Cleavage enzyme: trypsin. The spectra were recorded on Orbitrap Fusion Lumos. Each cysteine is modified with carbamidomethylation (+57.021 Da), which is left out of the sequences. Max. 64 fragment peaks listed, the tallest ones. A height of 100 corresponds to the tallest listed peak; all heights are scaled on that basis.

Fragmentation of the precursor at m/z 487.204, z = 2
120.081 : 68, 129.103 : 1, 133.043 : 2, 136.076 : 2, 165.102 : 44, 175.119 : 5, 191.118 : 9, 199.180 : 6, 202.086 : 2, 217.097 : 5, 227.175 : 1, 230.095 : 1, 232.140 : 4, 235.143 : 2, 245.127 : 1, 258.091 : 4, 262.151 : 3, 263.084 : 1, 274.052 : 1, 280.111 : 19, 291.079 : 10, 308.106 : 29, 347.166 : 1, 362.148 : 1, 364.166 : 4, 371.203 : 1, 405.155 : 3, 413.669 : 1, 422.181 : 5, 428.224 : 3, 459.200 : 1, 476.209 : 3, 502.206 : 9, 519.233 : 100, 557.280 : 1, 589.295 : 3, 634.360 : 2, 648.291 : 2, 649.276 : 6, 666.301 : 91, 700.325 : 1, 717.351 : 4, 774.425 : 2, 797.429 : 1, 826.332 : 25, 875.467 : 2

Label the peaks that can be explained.
175.119,y1 +R
262.151,y2 +S
422.181,y3 +C
519.233,y4 +P
666.301,y5 +F
826.332,y6 +C
413.669,y6²⁺
308.106,b2 +FC
245.127,y2-NH3
405.155,y3-NH3
502.206,y4-NH3
648.291,y5-H2O
649.276,y5-NH3
280.111,a2
230.095,internal PC-CO
258.091,internal PC
120.081,imm. F
133.043,imm. C(cam)

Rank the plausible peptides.
1) FCFPCSR (0.99)

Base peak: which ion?
The identity of the m/z 519.233 peak is y4: the last 4 residues (PCSR), charge 1+.

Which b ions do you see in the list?
b2.

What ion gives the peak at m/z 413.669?
That peak, m/z 413.669, is y6²⁺: the last 6 residues (CFPCSR), charge 2+.